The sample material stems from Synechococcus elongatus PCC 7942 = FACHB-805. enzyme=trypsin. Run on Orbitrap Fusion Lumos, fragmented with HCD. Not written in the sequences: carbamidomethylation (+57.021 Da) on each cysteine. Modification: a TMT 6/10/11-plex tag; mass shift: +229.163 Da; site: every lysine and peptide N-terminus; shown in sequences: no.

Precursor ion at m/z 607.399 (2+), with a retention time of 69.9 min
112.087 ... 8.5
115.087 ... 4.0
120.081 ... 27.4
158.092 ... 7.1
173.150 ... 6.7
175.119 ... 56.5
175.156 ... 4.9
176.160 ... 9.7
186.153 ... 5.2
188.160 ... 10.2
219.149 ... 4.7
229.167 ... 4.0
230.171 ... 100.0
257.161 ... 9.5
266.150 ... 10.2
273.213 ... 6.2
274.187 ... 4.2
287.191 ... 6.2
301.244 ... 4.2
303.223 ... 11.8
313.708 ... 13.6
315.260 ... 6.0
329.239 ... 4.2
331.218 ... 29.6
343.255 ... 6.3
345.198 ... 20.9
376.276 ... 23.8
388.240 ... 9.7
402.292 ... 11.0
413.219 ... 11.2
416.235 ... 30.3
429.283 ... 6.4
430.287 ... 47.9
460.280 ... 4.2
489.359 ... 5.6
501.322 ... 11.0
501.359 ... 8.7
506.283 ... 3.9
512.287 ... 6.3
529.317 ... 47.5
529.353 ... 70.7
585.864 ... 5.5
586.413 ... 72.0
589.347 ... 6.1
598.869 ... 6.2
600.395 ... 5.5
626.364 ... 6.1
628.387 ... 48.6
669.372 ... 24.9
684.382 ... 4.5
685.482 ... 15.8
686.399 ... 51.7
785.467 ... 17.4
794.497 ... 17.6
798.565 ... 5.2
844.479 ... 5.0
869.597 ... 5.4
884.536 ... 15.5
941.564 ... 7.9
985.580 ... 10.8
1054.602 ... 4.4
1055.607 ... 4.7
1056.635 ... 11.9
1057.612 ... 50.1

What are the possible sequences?
DAIVPLK
Probability correct: 99%

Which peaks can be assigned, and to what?
376.276 [y1] | 489.359 [y2] | 586.413 [y3] | 685.482 [y4] | 798.565 [y5] | 869.597 [y6] | 345.198 [b1] | 416.235 [b2] | 529.317 [b3] | 628.387 [b4] | 388.240 [a2] | 501.322 [a3] | 600.395 [a4] | 230.171 [cleaved tag]

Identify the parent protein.
Acetyl-coenzyme A synthetase (acsA, Q31NI7), residues 200 to 206.

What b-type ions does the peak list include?
b1, b2, b3 and b4.